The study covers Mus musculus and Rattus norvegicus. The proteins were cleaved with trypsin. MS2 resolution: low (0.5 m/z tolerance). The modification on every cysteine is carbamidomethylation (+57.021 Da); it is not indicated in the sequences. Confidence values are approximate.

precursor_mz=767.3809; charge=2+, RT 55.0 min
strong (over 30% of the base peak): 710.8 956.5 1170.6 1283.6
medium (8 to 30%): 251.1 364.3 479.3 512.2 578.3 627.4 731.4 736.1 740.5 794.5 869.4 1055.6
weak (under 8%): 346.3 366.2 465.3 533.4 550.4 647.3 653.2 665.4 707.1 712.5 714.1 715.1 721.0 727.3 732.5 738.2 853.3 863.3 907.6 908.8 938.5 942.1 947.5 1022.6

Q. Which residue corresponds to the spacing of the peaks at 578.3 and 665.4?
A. Subtraction gives 87.1, which matches the residue mass of serine (S) (87.0).

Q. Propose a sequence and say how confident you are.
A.
1) IHIDVSELDSYSR (confidence 99%)

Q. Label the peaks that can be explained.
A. 251.1 = b2, 346.3 = b3-H2O, 364.3 = b3, 479.3 = b4, 512.2 = y4, 550.4 = a5, 578.3 = b5, 627.4 = y5, 647.3 = b6-H2O, 665.4 = b6, 710.8 = y12++, 740.5 = y6, 794.5 = b7, 869.4 = y7, 907.6 = b8, 908.8 = b8 M+1, 938.5 = y8-H2O, 956.5 = y8, 1022.6 = b9, 1055.6 = y9, 1170.6 = y10, 1283.6 = y11

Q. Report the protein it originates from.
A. Gamma-aminobutyric acid receptor subunit gamma-3 (Gabrg3, P27681, Mus musculus), residues 434 to 446 (other genes whose proteins hold it: 1).

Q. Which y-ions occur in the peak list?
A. y4, y5, y6, y7, y8, y9, y10, y11 and y12.

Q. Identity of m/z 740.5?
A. m/z 740.5 corresponds to y6, i.e. the last 6 residues (LDSYSR), charge 1+.

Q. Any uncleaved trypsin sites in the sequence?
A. No missed cleavages.